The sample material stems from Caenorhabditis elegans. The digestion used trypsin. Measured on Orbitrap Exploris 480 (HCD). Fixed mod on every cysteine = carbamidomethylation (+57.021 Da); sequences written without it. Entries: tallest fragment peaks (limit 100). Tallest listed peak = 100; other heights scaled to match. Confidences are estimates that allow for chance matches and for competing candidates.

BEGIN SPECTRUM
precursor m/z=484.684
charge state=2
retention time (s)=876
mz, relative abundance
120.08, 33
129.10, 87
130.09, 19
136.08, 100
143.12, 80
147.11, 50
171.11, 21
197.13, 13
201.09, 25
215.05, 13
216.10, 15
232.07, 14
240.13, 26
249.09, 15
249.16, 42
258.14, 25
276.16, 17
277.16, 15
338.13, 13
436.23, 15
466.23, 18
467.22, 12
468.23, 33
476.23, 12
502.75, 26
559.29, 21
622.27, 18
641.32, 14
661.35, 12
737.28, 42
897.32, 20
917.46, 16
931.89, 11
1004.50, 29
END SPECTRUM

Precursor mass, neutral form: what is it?
In daltons, 967.353, from (m/z − 1.00728) × 2.

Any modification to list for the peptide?
No, none to report.

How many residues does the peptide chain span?
A total of 7 residues.

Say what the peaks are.
y1 at 147.11; y4 at 622.27; y5 at 737.28; y6 at 897.32; b2 at 232.07; y1-H2O at 129.10; y1-NH3 at 130.09

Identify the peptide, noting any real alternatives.
1. ACDECWK: fairly high, 95%

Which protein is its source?
RBR-type E3 ubiquitin transferase (ari-1.4, Q9NA31), residues 143 to 149.